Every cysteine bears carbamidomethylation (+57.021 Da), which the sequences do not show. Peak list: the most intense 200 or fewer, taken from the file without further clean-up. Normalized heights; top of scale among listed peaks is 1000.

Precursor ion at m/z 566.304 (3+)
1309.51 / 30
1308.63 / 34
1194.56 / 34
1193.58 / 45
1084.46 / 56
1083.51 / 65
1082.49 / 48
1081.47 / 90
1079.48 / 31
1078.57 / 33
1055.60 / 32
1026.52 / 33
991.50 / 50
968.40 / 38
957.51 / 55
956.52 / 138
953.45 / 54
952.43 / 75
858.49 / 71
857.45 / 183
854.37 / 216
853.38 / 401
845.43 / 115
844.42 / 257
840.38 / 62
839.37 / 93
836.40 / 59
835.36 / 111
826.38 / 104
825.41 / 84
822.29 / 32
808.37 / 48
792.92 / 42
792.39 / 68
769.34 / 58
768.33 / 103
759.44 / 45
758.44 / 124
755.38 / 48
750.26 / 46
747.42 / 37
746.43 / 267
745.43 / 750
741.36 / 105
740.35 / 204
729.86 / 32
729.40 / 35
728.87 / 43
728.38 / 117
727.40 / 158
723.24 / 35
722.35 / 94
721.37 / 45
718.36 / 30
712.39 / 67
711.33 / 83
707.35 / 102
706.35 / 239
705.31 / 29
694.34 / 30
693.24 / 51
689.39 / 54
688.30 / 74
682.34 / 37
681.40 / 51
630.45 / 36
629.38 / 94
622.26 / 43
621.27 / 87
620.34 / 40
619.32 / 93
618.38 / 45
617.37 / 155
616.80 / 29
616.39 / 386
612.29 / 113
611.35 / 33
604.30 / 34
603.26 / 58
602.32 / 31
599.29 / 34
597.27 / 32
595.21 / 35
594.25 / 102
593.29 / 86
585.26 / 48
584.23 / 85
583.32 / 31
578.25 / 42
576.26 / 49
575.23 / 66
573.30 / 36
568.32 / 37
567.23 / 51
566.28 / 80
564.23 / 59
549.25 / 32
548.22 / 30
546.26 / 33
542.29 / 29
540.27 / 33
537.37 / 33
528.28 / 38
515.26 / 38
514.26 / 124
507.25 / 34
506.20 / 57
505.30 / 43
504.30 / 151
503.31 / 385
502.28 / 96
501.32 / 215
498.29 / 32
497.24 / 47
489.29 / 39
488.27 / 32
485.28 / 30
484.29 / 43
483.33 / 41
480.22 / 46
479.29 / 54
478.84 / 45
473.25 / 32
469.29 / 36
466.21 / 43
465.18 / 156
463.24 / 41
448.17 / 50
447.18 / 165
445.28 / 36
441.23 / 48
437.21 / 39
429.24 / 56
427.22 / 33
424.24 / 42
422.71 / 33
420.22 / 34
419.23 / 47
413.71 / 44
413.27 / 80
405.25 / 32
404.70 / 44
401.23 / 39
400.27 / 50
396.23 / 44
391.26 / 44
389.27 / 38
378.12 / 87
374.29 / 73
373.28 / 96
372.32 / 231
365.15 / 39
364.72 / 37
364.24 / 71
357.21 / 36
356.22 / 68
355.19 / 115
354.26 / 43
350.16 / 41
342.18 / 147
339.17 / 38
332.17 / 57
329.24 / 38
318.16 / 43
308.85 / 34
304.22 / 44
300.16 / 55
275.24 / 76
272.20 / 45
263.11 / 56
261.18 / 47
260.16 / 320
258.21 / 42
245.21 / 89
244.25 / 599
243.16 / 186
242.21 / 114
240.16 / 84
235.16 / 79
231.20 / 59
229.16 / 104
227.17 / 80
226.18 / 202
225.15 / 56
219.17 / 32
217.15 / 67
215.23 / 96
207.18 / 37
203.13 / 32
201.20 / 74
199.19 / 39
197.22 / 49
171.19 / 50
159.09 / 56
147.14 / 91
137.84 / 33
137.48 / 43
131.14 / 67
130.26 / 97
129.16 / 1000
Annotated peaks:
147.14	y1
244.25	y2
372.32	y3
503.31	y4
616.39	y5
745.43	y6
844.42	y7
991.50	y8
1078.57	y9
1193.58	y10
242.21	b2
389.27	b3
619.32	b5
706.35	b6
853.38	b7
952.43	b8
1081.47	b9
129.16	y1-18
226.18	y2-18
727.40	b12^2+ or y6-18
620.34	b5 isotope
707.35	b6 isotope
746.43	y6 isotope
845.43	y7 isotope
854.37	b7 isotope
953.45	b8 isotope
1082.49	b9 isotope
Shortlist: {"IKFDDSFVEIMKPK": "high"}
Formula: C79H125N17O22S; Share of listed intensity explained: 36%; Protein: Glucose-6-phosphate isomerase (pgi, Q10XI2); Organism: Trichodesmium erythraeum

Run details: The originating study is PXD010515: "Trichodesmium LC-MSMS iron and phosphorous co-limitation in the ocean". The sample comes from Trichodesmium erythraeum IMS101. Conditions of this sample: strain: IMS101. The proteins had been digested by trypsin. Spectra were acquired on Orbitrap Fusion. The fragment scans are low resolution (about ±0.5 m/z).